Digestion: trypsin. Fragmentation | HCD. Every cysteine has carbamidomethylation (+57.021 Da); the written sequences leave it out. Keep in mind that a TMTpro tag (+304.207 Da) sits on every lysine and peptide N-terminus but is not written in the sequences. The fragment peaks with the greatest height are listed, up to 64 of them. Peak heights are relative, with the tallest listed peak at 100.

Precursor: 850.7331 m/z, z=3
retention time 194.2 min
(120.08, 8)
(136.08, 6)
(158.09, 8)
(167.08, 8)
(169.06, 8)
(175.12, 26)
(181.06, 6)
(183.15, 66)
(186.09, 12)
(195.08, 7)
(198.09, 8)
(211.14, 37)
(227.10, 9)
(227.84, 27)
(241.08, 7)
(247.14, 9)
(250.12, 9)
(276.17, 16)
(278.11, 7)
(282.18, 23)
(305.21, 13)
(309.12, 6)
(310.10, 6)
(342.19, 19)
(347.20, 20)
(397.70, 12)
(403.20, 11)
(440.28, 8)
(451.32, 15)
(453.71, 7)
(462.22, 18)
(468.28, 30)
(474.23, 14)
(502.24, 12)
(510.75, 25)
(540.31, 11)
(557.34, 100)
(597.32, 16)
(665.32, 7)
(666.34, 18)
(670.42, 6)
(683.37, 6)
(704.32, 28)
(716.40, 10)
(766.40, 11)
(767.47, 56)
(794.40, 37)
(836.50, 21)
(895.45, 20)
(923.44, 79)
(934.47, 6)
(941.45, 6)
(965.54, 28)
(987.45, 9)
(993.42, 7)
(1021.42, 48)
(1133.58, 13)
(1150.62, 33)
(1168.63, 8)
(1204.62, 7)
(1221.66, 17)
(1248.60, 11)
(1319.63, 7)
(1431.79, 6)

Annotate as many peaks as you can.
175.12 -> y1; 276.17 -> y2; 347.20 -> y3; 557.34 -> y5; 670.42 -> y6; 767.47 -> y7; 934.47 -> y8; 1248.60 -> y11; 1319.63 -> y12; 468.28 -> b1; 597.32 -> b2; 1021.42 -> b5; 158.09 -> y1-NH3; 540.31 -> y5-NH3; 836.50 -> y8-H3PO4; 965.54 -> y9-H3PO4; 1150.62 -> y11-H3PO4; 1221.66 -> y12-H3PO4; 1431.79 -> y14-H3PO4; 716.40 -> y14-H3PO4 2+; 666.34 -> b3-H3PO4; 794.40 -> b4-H3PO4; 923.44 -> b5-H3PO4; 1133.58 -> b7-H3PO4; 1204.62 -> b8-H3PO4; 440.28 -> a1; 993.42 -> a5; 183.15 -> int. PL-CO; 186.09 -> int. GQ; 211.14 -> int. PL; 227.10 -> int. EP; 282.18 -> int. PLA; 136.08 -> imm Y; 305.21 -> intact tag

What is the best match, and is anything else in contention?
YES[+79.9663]QEPLAGQES[+79.9663]PLPLATR
P(correct): 99%